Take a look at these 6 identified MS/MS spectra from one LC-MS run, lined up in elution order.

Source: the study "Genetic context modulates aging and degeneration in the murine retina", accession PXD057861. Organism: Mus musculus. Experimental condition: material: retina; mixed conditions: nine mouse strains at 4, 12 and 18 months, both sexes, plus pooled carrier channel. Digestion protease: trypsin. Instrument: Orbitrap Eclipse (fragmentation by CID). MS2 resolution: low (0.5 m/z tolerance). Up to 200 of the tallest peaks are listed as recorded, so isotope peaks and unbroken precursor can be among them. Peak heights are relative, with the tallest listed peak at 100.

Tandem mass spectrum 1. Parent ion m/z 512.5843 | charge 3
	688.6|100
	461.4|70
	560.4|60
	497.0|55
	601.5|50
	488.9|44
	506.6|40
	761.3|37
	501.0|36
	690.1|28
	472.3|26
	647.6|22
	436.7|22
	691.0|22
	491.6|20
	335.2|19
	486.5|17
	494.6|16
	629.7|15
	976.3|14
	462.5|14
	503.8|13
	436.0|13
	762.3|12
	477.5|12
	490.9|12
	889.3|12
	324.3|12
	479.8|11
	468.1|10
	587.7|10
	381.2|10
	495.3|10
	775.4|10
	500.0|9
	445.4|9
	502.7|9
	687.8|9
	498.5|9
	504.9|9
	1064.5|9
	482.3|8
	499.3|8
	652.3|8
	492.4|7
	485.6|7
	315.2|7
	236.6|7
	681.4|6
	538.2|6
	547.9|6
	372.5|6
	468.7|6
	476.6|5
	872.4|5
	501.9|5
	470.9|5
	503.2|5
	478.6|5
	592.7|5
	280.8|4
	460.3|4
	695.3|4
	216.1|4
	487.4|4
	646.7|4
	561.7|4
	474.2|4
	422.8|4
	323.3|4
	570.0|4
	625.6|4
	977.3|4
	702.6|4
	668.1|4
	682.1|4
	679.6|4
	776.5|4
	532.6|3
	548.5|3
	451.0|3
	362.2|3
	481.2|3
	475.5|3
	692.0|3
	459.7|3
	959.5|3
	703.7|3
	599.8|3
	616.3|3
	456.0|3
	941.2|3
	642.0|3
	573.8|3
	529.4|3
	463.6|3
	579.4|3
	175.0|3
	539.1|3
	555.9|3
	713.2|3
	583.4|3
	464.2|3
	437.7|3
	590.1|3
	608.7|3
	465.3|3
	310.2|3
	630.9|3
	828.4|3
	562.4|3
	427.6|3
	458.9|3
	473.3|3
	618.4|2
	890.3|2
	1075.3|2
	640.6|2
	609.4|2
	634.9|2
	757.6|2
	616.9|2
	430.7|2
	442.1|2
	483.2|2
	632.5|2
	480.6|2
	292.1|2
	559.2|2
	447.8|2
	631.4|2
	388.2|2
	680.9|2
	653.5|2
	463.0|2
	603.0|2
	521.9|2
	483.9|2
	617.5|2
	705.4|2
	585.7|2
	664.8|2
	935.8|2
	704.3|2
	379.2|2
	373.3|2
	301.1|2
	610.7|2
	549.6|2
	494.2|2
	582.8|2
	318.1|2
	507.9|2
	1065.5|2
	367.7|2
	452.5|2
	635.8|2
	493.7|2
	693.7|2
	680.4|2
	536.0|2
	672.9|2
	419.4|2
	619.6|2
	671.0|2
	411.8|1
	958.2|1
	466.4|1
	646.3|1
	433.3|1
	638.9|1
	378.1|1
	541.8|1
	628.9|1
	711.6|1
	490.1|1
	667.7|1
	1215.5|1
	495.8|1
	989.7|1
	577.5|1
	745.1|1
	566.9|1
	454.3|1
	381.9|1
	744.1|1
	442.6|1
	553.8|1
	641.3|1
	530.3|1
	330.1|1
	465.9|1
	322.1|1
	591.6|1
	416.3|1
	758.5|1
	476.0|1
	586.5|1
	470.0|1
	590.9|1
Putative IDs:
#1 (tmtpro)-GVVSQC(cam)EHC(cam)R, 99%
Intensity explained: 37%
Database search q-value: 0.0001
Order not fixed by the main ion series: C6-E7, C9-R10
Fragment assignments: 335.2 (y2), 472.3 (y3), 761.3 (y5), 381.2 (y5 2+), 889.3 (y6), 445.4 (y6 2+), 976.3 (y7), 488.9 (y7 2+), 587.7 (y9 2+), 362.2 (b1), 461.4 (b2), 560.4 (b3), 647.6 (b4), 324.3 (b4 2+), 775.4 (b5), 1064.5 (b7), 601.5 (b8 2+), 479.8 (y7-H2O 2+), 506.6 (precursor-H2O 3+), 462.5 (b2 isotope), 473.3 (y3 isotope), 762.3 (y5 isotope), 776.5 (b5 isotope), 890.3 (y6 isotope), 977.3 (y7 isotope), 1065.5 (b7 isotope)

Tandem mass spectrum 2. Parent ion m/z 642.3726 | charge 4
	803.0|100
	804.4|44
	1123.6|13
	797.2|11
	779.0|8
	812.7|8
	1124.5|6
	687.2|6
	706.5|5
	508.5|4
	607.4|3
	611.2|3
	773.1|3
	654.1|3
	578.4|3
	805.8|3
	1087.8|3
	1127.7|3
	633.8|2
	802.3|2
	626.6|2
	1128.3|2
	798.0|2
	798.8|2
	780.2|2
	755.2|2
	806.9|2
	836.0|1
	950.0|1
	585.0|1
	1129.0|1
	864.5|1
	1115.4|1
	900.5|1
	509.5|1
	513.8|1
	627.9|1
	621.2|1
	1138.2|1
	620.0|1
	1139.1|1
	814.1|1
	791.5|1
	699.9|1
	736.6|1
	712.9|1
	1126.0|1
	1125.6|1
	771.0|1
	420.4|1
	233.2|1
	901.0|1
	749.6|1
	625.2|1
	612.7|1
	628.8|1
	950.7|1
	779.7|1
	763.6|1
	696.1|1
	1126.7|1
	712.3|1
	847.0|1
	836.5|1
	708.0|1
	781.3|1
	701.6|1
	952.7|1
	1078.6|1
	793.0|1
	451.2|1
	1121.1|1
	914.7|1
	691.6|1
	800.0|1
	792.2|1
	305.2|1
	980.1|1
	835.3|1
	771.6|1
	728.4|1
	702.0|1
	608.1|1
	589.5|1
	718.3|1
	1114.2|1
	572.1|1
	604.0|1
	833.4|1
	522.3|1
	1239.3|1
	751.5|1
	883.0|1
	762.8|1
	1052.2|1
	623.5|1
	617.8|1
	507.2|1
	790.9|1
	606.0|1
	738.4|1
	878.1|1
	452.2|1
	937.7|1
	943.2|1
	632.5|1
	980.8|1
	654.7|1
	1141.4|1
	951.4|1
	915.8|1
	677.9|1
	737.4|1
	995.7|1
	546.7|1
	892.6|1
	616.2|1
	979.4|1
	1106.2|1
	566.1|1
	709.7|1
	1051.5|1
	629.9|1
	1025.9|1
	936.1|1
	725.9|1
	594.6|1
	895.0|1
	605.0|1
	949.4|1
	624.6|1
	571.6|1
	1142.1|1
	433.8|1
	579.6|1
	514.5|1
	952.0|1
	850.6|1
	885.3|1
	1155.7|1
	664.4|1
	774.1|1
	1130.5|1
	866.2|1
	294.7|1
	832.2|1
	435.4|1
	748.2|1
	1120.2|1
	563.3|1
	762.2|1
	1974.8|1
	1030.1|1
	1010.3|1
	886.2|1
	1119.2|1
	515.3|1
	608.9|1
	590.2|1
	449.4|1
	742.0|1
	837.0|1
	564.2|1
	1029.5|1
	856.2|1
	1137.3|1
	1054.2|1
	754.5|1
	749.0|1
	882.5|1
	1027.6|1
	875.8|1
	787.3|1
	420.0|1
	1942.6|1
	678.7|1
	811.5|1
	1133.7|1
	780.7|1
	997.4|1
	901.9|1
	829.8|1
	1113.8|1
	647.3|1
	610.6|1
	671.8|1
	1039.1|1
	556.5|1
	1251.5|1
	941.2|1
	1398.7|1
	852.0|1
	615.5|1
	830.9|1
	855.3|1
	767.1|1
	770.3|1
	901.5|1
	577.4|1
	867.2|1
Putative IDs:
#1 (tmtpro)-C(cam)K(tmtpro)EEENK(tmtpro)EVGK(tmtpro), 90%
Intensity explained: 8%
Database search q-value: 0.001
Order not fixed by the main ion series: C1-E4, E5-K7, G10-K11
Fragment assignments: 607.4 (y3), 706.5 (y7 2+), 578.4 (b4 2+), 611.2 (b7 3+), 654.1 (b8 3+), 687.2 (b9 3+), 1127.7 (a4)

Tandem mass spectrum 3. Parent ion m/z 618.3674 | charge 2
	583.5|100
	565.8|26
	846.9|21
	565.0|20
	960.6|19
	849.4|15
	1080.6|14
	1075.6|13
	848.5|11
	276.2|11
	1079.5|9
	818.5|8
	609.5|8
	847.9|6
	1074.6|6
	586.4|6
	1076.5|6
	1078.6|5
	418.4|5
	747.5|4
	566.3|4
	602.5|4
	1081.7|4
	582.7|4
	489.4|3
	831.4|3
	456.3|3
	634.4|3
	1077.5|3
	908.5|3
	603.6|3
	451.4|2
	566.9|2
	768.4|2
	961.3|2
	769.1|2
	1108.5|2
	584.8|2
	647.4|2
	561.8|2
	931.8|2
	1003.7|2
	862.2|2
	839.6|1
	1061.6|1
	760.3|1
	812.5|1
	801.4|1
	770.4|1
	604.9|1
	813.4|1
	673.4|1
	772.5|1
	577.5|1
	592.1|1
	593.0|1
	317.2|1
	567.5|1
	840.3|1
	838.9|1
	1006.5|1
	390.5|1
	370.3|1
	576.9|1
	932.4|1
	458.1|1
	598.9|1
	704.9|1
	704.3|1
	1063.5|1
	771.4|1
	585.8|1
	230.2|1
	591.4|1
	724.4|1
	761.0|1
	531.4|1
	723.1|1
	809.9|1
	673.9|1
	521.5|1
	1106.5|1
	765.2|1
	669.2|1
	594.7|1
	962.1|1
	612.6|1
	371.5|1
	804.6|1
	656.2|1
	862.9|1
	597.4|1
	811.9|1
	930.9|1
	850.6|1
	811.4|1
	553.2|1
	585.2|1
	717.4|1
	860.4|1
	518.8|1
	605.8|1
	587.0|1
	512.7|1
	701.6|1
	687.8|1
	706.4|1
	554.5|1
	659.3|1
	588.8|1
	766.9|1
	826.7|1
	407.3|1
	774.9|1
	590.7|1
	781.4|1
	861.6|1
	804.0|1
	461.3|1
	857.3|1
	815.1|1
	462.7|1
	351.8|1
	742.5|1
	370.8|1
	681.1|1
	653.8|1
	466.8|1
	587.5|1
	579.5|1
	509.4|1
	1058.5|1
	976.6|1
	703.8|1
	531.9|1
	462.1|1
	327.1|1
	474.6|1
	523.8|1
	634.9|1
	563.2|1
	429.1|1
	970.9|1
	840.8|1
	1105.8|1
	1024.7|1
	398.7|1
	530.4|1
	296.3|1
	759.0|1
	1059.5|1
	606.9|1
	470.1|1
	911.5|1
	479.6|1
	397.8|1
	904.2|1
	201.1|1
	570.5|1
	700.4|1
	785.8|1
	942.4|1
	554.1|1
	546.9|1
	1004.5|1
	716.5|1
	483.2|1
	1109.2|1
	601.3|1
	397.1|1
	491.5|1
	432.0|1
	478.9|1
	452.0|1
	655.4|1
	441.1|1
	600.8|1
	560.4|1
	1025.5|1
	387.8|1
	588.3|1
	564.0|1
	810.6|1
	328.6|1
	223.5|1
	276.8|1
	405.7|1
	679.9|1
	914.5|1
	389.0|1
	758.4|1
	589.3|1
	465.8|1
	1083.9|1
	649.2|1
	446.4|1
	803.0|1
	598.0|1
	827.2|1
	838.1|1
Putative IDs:
#1 (tmtpro)-LALASAETR, 99%
Intensity explained: 14%
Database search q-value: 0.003
Order not fixed by the main ion series: A4-E7, T8-R9
Fragment assignments: 276.2 (y2), 634.4 (y6), 747.5 (y7), 818.5 (y8), 418.4 (b1), 489.4 (b2), 602.5 (b3), 960.6 (b7), 609.5 (precursor-H2O 2+)

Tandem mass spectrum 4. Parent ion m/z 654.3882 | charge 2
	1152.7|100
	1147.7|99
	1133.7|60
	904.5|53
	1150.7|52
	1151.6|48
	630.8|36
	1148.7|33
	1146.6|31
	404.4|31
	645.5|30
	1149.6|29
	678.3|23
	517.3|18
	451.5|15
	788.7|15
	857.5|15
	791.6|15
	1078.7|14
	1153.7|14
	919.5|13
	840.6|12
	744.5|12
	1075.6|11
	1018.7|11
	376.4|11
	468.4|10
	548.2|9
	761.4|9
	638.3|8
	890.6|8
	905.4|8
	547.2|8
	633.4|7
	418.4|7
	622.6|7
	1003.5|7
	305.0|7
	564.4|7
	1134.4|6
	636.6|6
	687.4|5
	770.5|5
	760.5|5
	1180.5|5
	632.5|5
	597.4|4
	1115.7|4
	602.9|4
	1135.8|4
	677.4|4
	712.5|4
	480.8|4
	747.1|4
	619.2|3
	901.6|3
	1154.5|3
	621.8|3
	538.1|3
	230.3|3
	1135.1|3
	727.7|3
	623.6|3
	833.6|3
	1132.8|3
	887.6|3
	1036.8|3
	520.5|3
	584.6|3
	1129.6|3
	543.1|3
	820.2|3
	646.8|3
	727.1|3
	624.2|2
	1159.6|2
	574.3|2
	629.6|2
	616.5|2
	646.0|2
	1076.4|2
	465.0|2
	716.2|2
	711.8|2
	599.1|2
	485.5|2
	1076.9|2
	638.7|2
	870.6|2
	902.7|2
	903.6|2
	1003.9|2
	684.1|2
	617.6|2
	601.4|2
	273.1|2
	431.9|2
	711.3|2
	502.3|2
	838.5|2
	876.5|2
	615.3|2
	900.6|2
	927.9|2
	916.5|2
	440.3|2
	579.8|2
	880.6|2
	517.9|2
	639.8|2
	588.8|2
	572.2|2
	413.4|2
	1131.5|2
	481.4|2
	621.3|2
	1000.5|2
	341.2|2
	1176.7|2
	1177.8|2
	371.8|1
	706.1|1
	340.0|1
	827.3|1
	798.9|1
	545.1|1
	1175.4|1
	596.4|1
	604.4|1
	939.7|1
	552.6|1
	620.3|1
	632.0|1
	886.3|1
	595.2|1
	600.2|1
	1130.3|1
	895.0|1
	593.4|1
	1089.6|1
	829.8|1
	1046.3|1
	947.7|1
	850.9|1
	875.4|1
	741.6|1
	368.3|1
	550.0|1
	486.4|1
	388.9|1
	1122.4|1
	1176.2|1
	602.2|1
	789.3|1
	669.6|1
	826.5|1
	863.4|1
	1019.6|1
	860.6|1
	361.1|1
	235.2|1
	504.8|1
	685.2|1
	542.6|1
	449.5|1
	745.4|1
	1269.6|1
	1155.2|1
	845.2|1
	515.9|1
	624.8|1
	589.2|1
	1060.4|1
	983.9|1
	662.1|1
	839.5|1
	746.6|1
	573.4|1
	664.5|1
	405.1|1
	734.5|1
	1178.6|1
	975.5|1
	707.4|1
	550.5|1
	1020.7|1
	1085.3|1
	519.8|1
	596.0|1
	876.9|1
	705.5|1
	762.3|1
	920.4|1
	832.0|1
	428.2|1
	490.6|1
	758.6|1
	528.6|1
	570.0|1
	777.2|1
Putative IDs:
#1 (tmtpro)-VLIGTMVDR, 99%
Intensity explained: 29%
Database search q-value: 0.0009
Order not fixed by the main ion series: none
Fragment assignments: 678.3 (y6), 791.6 (y7), 904.5 (y8), 404.4 (b1), 517.3 (b2), 630.8 (b3), 687.4 (b4), 788.7 (b5), 919.5 (b6), 1018.7 (b7), 1133.7 (b8), 770.5 (b5-H2O), 901.6 (b6-H2O), 1115.7 (b8-H2O), 376.4 (a1), 645.5 (precursor-H2O 2+), 902.7 (b6-H2O isotope), 905.4 (y8 isotope), 920.4 (b6 isotope), 1019.6 (b7 isotope)

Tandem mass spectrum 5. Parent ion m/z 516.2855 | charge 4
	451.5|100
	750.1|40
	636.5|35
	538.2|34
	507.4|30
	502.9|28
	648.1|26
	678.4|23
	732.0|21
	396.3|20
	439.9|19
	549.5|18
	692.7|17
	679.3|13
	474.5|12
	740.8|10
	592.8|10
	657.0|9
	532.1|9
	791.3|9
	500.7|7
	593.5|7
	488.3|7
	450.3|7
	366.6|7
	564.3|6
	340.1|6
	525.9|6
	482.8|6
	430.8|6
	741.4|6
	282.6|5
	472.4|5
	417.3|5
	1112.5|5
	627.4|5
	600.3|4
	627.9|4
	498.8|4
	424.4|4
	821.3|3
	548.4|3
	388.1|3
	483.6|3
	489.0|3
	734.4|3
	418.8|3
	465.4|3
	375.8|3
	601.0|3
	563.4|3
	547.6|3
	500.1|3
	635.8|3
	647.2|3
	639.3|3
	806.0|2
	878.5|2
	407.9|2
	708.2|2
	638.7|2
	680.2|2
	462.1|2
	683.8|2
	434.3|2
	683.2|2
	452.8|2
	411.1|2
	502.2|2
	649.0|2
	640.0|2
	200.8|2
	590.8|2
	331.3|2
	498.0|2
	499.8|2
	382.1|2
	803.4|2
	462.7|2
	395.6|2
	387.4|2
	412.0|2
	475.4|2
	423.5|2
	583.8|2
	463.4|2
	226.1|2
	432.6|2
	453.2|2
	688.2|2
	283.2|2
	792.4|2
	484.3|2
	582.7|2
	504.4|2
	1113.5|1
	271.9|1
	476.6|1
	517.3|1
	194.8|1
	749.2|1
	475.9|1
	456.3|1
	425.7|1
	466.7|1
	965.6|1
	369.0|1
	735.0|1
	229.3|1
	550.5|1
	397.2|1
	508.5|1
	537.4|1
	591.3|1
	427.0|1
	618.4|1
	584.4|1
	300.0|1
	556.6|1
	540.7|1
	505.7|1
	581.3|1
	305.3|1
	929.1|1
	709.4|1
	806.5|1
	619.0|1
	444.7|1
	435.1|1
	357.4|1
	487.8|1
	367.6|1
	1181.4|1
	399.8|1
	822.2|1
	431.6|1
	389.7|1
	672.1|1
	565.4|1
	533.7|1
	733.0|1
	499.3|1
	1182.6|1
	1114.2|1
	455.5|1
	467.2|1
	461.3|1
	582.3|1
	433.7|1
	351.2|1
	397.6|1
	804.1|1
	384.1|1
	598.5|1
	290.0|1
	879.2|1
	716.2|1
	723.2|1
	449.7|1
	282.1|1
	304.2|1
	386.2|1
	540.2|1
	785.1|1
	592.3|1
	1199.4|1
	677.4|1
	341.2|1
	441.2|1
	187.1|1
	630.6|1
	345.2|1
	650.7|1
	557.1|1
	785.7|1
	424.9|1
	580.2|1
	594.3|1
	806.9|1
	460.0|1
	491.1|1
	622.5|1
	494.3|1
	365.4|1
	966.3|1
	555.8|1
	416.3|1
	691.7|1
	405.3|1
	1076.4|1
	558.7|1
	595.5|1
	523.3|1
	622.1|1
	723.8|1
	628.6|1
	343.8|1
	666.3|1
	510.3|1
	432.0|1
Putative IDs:
#1 (tmtpro)-EEDLSSFSIADLK(tmtpro), 99%
Intensity explained: 46%
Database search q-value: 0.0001
Order not fixed by the main ion series: E1-E2, A10-D11
Fragment assignments: 451.5 (y1), 564.3 (y2), 549.5 (y7 2+), 592.8 (y8 2+), 636.5 (y9 2+), 563.4 (b2), 678.4 (b3), 791.3 (b4), 396.3 (b4 2+), 878.5 (b5), 439.9 (b5 2+), 1112.5 (b7), 600.3 (b8 2+), 657.0 (b9 2+), 750.1 (b11 2+), 474.5 (b6-H2O 2+), 648.1 (b9-H2O 2+), 740.8 (b11-H2O 2+), 692.7 (y10 2+ or b10 2+), 565.4 (y2 isotope), 792.4 (b4 isotope), 1113.5 (b7 isotope)

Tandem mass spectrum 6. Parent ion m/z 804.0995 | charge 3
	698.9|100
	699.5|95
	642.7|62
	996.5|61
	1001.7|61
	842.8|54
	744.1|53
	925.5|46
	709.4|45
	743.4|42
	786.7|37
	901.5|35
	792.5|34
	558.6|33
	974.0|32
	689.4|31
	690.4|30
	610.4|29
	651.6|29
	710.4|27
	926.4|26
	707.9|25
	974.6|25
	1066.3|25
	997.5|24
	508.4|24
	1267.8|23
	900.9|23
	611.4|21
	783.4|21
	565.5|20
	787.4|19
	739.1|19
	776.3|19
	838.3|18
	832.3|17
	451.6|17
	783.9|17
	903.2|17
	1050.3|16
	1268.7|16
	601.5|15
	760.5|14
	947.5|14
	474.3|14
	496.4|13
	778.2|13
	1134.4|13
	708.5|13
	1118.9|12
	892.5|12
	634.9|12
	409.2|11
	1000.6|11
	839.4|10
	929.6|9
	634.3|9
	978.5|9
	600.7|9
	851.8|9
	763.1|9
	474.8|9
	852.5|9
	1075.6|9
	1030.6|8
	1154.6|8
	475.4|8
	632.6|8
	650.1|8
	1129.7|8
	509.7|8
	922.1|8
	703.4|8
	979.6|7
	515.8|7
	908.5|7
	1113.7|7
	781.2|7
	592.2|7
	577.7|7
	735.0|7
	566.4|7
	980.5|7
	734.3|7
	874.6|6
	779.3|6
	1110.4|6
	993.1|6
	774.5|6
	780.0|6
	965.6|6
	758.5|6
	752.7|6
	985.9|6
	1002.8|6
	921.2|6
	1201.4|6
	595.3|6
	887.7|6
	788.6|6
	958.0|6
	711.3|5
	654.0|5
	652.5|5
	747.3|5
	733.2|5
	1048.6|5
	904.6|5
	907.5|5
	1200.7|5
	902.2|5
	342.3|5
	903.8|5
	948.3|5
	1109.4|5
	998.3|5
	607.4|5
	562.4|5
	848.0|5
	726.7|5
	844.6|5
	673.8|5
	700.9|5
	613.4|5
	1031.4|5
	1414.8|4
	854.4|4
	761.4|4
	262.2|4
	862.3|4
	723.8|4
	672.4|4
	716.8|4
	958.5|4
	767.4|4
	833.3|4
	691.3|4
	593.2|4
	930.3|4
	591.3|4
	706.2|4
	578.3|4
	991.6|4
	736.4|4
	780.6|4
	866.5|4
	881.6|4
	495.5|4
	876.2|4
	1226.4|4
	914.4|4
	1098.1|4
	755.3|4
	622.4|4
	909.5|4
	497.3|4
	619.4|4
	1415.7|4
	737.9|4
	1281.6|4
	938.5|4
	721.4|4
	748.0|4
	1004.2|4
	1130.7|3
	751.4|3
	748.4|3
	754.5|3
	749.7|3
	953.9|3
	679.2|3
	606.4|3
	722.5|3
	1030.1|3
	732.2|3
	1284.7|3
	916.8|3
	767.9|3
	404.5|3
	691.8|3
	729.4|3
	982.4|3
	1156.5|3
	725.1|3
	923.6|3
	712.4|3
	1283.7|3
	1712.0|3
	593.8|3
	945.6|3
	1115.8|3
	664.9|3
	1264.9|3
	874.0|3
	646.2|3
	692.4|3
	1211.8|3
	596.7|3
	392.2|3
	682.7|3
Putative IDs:
#1 (tmtpro)-VSVVPDEVATIASEVNSFSR, 99%
Intensity explained: 41%
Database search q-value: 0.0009
Order not fixed by the main ion series: V1-V4, P5-D6
Fragment assignments: 262.2 (y2), 409.2 (y3), 496.4 (y4), 610.4 (y5), 709.4 (y6), 838.3 (y7), 925.5 (y8), 996.5 (y9), 1281.6 (y12), 689.4 (b4), 901.5 (b6), 1030.6 (b7), 1129.7 (b8), 565.5 (b8 2+), 1200.7 (b9), 651.6 (b10 2+), 1414.8 (b11), 707.9 (b11 2+), 743.4 (b12 2+), 787.4 (b13 2+), 851.8 (b14 2+), 900.9 (b15 2+), 1001.7 (b17 2+), 1118.9 (b19 2+), 978.5 (y9-H2O), 852.5 (y16-H2O 2+), 642.7 (b10-H2O 2+), 698.9 (b11-H2O 2+), 778.2 (b13-H2O 2+), 842.8 (b14-H2O 2+), 1066.3 (b18-H2O 2+), 497.3 (y4 isotope), 710.4 (y6 isotope), 839.4 (y7 isotope), 926.4 (y8 isotope), 997.5 (y9 isotope), 1130.7 (b8 isotope), 1415.7 (b11 isotope)